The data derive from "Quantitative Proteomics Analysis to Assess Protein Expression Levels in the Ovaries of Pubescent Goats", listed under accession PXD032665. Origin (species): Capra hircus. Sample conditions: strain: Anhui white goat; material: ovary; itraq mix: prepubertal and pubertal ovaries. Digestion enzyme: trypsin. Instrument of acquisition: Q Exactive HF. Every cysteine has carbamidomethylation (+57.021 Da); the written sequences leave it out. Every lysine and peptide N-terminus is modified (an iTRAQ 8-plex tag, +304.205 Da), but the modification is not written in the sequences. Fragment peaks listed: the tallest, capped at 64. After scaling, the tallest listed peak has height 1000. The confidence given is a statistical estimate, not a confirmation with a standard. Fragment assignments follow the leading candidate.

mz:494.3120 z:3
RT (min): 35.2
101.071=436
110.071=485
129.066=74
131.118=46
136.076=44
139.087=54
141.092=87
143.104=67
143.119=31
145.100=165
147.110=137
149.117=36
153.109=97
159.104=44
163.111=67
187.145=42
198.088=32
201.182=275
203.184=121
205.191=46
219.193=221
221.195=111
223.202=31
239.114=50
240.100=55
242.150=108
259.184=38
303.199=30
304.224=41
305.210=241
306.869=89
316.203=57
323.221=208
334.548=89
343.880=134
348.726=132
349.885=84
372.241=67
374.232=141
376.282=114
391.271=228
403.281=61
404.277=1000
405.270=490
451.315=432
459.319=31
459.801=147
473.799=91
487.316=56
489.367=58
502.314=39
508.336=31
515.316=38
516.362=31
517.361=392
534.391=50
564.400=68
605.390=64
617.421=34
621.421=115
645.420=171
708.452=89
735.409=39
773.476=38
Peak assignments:
451.32 y1
564.40 y2
621.42 y3
708.45 y4
404.28 b1
517.36 b2
645.42 b3
773.48 b4
376.28 a1
489.37 a2
617.42 a3
101.07 Q immonium
305.21 intact tag
Plausible peptides:
  VLQQSGLK - 99%
Mods: only the fixed ones; Formula: C52[13C]14H117N17[15N]2O18; Monoisotopic mass: 1479.9234 Da; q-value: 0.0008